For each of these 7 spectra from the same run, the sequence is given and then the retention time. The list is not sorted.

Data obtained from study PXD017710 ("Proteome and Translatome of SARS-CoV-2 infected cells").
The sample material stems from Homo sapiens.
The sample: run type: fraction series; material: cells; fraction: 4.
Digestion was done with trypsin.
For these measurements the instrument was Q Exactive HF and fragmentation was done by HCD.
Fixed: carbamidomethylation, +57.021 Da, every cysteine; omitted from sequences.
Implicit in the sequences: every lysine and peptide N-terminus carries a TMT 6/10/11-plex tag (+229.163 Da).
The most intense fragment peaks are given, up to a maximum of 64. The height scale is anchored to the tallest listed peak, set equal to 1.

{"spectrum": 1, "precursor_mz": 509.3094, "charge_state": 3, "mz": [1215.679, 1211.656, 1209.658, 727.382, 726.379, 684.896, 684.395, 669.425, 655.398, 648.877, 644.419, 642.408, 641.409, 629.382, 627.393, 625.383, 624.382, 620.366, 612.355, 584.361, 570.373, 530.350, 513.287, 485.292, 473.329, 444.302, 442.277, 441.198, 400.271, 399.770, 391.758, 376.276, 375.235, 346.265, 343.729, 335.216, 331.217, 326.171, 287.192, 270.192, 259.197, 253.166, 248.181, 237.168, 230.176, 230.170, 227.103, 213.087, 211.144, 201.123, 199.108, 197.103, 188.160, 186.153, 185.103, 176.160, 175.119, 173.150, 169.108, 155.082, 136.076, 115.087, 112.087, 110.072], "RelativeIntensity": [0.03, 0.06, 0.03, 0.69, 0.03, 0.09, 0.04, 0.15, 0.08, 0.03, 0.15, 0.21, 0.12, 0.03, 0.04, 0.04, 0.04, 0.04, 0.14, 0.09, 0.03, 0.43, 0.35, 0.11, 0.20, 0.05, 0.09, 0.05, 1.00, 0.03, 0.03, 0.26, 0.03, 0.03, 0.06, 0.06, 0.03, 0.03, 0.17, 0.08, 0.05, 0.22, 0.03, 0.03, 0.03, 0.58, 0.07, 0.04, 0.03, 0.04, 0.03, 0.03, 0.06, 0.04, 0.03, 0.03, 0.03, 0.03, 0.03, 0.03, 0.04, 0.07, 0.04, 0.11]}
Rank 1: GPEVDLKGPR
Probability: 0.99
Matched peaks: 175.119 = y1 | 343.729 = y4++ | 400.271 = y5++ | 620.366 = y9++ | 287.192 = b1 | 513.287 = b3 | 612.355 = b4 | 727.382 = b5 | 669.425 = y4-NH3 | 335.216 = y4-NH3++ | 391.758 = y5-NH3++ | 259.197 = a1 | 485.292 = a3 | 584.361 = a4 | 155.082 = int. GP | 199.108 = int. PE-CO | 227.103 = int. PE | 326.171 = int. PEV | 441.198 = int. PEVD | 112.087 = imm(R-NH3) | 230.170 = tag ion
RT (min): 42.1

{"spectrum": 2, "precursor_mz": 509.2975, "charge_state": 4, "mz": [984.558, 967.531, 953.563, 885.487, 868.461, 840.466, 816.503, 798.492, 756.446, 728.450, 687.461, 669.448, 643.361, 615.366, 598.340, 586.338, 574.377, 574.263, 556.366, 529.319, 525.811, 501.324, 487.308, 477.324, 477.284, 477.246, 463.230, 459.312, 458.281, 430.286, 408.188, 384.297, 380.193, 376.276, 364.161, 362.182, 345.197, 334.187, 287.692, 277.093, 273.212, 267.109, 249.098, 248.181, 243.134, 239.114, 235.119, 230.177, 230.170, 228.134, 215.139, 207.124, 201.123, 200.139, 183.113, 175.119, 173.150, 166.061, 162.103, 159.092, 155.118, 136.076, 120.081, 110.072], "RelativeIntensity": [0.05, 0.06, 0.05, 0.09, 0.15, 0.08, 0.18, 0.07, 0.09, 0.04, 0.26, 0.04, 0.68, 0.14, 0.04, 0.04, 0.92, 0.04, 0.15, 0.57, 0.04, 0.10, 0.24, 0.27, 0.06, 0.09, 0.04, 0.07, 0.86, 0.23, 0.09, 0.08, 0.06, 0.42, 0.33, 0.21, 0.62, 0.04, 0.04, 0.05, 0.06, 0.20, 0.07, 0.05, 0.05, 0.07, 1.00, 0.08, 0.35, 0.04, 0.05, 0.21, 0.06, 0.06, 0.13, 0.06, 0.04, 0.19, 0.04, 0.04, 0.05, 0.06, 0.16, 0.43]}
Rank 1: DLANLEVPHELPTK
Probability: 0.99
Matched peaks: 376.276 = y1 | 477.324 = y2 | 574.377 = y3 | 287.692 = y3++ | 687.461 = y4 | 816.503 = y5 | 953.563 = y6 | 477.284 = y6++ | 525.811 = y7++ | 345.197 = b1 | 458.281 = b2 | 529.319 = b3 | 643.361 = b4 | 756.446 = b5 | 885.487 = b6 | 984.558 = b7 | 459.312 = y2-H2O | 556.366 = y3-H2O | 669.448 = y4-H2O | 798.492 = y5-H2O | 868.461 = b6-NH3 | 967.531 = b7-NH3 | 430.286 = a2 | 501.324 = a3 | 615.366 = a4 | 728.450 = a5 | 200.139 = int. NL-CO | 207.124 = int. PH-CO | 215.139 = int. LE-CO | 228.134 = int. NL | 235.119 = int. PH | 239.114 = int. HE-CO | 243.134 = int. LE | 249.098 = int. HE-H2O | 267.109 = int. HE | 334.187 = int. VPH | 362.182 = int. HEL-H2O | 364.161 = int. PHE | 380.193 = int. HEL | 463.230 = int. EVPH | 477.246 = int. PHEL | 110.072 = imm(H) | 230.170 = tag ion
RT (min): 89.7

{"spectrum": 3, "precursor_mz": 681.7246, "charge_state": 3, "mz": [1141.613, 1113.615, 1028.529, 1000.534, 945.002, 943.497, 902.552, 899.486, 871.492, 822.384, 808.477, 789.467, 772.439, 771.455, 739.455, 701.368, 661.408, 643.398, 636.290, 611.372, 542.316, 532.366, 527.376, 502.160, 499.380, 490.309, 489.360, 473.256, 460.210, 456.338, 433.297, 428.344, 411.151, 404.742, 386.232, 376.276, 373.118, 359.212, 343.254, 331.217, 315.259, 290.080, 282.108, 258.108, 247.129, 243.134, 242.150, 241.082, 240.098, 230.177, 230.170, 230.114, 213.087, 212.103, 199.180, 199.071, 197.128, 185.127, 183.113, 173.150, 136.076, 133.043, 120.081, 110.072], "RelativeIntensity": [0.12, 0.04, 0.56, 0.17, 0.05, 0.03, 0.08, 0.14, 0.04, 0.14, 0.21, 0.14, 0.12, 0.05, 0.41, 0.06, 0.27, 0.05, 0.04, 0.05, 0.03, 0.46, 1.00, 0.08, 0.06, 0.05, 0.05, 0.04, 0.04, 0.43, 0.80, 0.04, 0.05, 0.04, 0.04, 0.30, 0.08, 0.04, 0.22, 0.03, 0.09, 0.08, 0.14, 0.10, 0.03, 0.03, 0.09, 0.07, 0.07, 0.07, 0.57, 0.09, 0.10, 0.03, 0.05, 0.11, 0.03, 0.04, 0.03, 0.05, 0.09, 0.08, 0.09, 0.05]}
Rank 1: LLAPDCEIIQEVGK
Probability: 0.99
Matched peaks: 376.276 = y1 | 433.297 = y2 | 532.366 = y3 | 661.408 = y4 | 789.467 = y5 | 902.552 = y6 | 343.254 = b1 | 456.338 = b2 | 527.376 = b3 | 739.455 = b5 | 899.486 = b6 | 1028.529 = b7 | 1141.613 = b8 | 643.398 = y4-H2O | 771.455 = y5-H2O | 772.439 = y5-NH3 | 386.232 = y5-H2O++ | 701.368 = y10-H2O++ | 315.259 = a1 | 428.344 = a2 | 499.380 = a3 | 871.492 = a6 | 1000.534 = a7 | 1113.615 = a8 | 185.127 = int. LA | 213.087 = int. PD | 230.114 = int. QE-CO | 240.098 = int. QE-H2O | 242.150 = int. IQ | 243.134 = int. EI | 258.108 = int. QE | 290.080 = int. CE | 373.118 = int. PDC | 502.160 = int. PDCE | 133.043 = imm(C(cam)) | 230.170 = tag ion
RT (min): 114.5

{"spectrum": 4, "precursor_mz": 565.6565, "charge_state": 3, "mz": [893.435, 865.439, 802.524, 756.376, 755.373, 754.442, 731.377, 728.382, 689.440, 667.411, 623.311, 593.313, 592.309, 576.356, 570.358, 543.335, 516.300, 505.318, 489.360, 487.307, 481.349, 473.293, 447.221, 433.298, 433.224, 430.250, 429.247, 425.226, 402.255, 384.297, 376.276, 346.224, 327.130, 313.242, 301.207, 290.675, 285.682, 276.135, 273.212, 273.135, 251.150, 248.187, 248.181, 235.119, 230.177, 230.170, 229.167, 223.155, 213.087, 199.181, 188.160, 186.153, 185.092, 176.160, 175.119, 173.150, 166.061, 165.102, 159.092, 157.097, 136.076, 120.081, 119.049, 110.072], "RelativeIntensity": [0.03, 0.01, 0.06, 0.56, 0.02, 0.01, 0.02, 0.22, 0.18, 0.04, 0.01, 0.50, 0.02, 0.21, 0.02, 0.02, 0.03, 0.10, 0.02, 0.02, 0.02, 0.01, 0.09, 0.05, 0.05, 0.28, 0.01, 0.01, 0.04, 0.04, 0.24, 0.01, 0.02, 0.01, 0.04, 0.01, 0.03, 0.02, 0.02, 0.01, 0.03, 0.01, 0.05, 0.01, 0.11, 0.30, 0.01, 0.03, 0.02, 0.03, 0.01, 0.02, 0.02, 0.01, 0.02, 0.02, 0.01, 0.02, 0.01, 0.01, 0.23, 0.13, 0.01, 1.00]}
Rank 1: AEYYHLLAEK
Probability: 0.99
Matched peaks: 376.276 = y1 | 505.318 = y2 | 576.356 = y3 | 689.440 = y4 | 802.524 = y5 | 301.207 = b1 | 430.250 = b2 | 593.313 = b3 | 756.376 = b4 | 893.435 = b5 | 447.221 = b5++ | 487.307 = y2-H2O | 273.212 = a1 | 402.255 = a2 | 728.382 = a4 | 865.439 = a5 | 223.155 = int. HL-CO | 251.150 = int. HL | 110.072 = imm(H) | 136.076 = imm(Y) | 230.170 = tag ion
RT (min): 73.2

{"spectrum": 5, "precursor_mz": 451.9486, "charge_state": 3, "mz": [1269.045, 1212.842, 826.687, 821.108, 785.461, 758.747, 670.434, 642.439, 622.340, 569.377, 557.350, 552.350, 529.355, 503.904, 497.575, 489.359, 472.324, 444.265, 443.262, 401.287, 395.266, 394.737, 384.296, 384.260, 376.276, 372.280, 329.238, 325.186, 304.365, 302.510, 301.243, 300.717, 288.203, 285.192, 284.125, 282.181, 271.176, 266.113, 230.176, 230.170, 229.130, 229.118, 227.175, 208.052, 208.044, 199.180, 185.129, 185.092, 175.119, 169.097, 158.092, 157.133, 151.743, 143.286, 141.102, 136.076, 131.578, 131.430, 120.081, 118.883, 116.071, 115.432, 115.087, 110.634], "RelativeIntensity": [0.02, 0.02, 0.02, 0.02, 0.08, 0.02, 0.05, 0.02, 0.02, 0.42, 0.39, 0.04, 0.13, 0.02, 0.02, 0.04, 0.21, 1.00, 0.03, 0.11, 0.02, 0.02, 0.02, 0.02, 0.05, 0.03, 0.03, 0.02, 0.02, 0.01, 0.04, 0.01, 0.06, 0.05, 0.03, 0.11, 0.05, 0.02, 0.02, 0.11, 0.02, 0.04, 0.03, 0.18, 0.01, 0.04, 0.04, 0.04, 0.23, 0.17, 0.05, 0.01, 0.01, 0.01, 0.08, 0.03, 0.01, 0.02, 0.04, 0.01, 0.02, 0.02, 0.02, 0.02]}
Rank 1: VDILDPALLR
Probability: 0.99
Matched peaks: 175.119 = y1 | 288.203 = y2 | 401.287 = y3 | 472.324 = y4 | 569.377 = y5 | 285.192 = y5++ | 329.238 = b1 | 444.265 = b2 | 557.350 = b3 | 670.434 = b4 | 785.461 = b5 | 158.092 = y1-NH3 | 271.176 = y2-NH3 | 384.260 = y3-NH3 | 552.350 = y5-NH3 | 301.243 = a1 | 529.355 = a3 | 642.439 = a4 | 141.102 = int. PA-CO | 157.133 = int. AL-CO | 169.097 = int. PA | 185.129 = int. AL | 199.180 = int. IL-CO | 227.175 = int. IL | 229.118 = int. DI | 282.181 = int. PAL | 284.125 = int. DPA | 395.266 = int. PALL | 230.170 = tag ion
RT (min): 117.3

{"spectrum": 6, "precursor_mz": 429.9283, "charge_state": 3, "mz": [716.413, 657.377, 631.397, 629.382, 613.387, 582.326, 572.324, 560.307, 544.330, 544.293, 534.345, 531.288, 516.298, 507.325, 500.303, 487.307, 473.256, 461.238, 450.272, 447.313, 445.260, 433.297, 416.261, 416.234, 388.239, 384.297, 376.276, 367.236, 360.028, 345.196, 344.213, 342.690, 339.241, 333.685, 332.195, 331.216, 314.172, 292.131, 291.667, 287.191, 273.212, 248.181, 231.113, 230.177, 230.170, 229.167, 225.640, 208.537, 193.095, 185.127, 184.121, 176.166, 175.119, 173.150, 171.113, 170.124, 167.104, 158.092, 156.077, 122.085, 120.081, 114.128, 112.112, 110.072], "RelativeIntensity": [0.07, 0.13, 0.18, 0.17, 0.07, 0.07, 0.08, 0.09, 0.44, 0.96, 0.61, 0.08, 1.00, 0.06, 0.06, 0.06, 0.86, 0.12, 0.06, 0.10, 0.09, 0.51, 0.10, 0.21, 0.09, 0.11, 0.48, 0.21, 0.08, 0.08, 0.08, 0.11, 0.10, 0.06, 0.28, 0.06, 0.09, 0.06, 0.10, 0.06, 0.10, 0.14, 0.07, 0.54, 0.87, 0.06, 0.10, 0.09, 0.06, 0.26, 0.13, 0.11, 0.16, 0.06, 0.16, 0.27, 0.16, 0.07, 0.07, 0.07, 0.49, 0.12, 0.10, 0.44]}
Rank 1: GEGALPTGK
Probability: 0.99
Matched peaks: 376.276 = y1 | 433.297 = y2 | 534.345 = y3 | 631.397 = y4 | 287.191 = b1 | 416.234 = b2 | 473.256 = b3 | 544.293 = b4 | 657.377 = b5 | 613.387 = y4-H2O | 388.239 = a2 | 445.260 = a3 | 516.298 = a4 | 629.382 = a5 | 230.170 = tag ion
RT (min): 36.2

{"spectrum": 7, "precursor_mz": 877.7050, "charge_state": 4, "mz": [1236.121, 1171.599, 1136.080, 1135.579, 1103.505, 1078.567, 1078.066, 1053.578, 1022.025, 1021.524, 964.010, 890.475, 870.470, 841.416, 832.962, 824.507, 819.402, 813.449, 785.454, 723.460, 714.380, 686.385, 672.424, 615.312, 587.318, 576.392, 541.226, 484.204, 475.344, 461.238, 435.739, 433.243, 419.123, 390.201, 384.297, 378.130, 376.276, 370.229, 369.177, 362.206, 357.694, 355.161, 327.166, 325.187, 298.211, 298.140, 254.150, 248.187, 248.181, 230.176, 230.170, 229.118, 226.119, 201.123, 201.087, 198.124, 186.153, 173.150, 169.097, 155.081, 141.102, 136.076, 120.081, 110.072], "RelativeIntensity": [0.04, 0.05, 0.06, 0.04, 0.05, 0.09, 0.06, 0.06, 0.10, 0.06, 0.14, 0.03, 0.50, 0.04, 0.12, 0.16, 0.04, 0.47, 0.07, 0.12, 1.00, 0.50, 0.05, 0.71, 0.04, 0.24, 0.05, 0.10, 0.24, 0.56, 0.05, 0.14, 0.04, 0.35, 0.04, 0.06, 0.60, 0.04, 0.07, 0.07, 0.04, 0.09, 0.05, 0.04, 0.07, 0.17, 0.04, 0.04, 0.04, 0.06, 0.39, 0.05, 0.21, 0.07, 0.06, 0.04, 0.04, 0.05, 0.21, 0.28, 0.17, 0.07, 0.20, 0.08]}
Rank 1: CAPGVVGPAEADIDFDIIRNDNDTFTVK
Probability: 0.99
Matched peaks: 376.276 = y1 | 475.344 = y2 | 576.392 = y3 | 723.460 = y4 | 824.507 = y5 | 1053.578 = y7 | 832.962 = y12++ | 890.475 = y13++ | 964.010 = y14++ | 1021.524 = y15++ | 1078.066 = y16++ | 1135.579 = y17++ | 390.201 = b1 | 461.238 = b2 | 615.312 = b4 | 714.380 = b5 | 813.449 = b6 | 870.470 = b7 | 362.206 = a1 | 433.243 = a2 | 587.318 = a4 | 686.385 = a5 | 785.454 = a6 | 141.102 = int. AP-CO | 155.081 = int. PG | 169.097 = int. AP | 201.087 = int. AE | 201.123 = int. TV | 226.119 = int. APG | 229.118 = int. DI | 254.150 = int. PGV | 298.140 = int. PAE | 325.187 = int. APGV | 355.161 = int. GPAE | 369.177 = int. PAEA | 378.130 = int. DFD | 484.204 = int. PAEAD | 120.081 = imm(F) | 230.170 = tag ion | 1022.025 = y15++ iso1 | 1078.567 = y16++ iso1 | 1136.080 = y17++ iso1
RT (min): 125.6